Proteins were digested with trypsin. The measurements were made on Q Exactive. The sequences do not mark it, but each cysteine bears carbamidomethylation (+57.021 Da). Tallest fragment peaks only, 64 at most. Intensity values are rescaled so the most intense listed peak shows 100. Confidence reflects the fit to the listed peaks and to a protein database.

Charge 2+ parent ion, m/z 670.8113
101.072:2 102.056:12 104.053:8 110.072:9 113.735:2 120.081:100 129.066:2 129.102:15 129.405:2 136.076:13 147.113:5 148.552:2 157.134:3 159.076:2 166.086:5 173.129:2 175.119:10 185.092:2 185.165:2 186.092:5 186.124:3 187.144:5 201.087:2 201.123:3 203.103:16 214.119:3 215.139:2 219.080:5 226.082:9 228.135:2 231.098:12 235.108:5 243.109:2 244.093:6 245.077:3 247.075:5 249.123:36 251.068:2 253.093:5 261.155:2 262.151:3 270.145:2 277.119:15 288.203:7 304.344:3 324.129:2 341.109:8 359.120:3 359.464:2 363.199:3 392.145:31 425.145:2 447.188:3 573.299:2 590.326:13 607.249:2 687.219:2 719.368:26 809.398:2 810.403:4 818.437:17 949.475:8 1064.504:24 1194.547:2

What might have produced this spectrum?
{"FEDMVENLTSR": 0.99}

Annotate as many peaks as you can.
120.081  immonium F
249.123  a2
392.145  b3
719.368  y6
1064.504  y9
818.437  y7
277.119  b2
590.326  y5
102.056  immonium E
175.119  y1
226.082  internal EN-H2O
949.475  y8
104.053  immonium M
244.093  internal EN
219.080  internal DM-CO
187.144  internal LT-CO
247.075  internal DM
245.077  internal ED
363.199  y3
262.151  y2
215.139  internal LT
573.299  y5-NH3
228.135  internal NL

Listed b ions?
b2 and b3.

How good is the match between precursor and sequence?
Calculated m/z 670.8112 implies an error of +0.2 ppm.

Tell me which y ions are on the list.
y1, y2, y3, y5, y6, y7, y8 and y9.

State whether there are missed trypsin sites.
Missed sites: 0.